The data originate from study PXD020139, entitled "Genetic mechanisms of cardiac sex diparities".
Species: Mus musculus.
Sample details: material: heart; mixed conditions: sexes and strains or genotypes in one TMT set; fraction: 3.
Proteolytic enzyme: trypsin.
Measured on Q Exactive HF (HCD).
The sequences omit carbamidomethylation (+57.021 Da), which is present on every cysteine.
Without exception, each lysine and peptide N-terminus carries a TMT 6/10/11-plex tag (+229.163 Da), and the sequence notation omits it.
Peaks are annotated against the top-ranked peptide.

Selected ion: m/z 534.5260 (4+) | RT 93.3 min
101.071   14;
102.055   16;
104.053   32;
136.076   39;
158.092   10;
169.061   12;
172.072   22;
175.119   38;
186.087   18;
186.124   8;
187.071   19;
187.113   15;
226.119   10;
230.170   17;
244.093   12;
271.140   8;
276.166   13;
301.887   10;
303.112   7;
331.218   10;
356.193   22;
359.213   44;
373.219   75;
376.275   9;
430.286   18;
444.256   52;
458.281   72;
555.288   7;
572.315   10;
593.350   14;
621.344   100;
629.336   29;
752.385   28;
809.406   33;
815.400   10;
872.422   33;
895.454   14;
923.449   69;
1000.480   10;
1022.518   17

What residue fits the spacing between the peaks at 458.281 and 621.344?
The difference is 163.063, which corresponds to tyrosine (Y), residue mass 163.063.

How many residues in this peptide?
A total of 18 residues.

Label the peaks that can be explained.
- 101.071: imm Q
- 102.055: imm E
- 104.053: imm M
- 136.076: imm Y
- 158.092: y1-NH3
- 169.061: int(GE-H2O)
- 172.072: int(GN)
- 175.119: y1
- 186.087: int(QG)
- 187.071: int(GE)
- 187.113: y3^2
- 230.170: whole tag
- 244.093: int(GGE)
- 271.140: int(GNV)
- 276.166: y2
- 303.112: int(MGN)
- 331.218: a1
- 356.193: y3-NH3
- 359.213: b1
- 373.219: y3
- 430.286: a2
- 444.256: y4
- 458.281: b2
- 555.288: y5-NH3
- 572.315: y5
- 593.350: a3
- 621.344: b3
- 629.336: y6
- 752.385: b4
- 809.406: b5
- 815.400: y8
- 872.422: y9
- 895.454: a6
- 923.449: b6
- 1000.480: y10
- 1022.518: b7

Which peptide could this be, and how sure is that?
1. EVYMGNVIQGGEGQAPTR - 99%

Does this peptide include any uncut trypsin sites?
There are none.

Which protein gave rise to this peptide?
Acetyl-CoA acetyltransferase, mitochondrial (Acat1, Q8QZT1), residues 85 to 102.

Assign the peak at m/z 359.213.
You are looking at b1 at m/z 359.213, which corresponds to the first residue (E), charge 1+.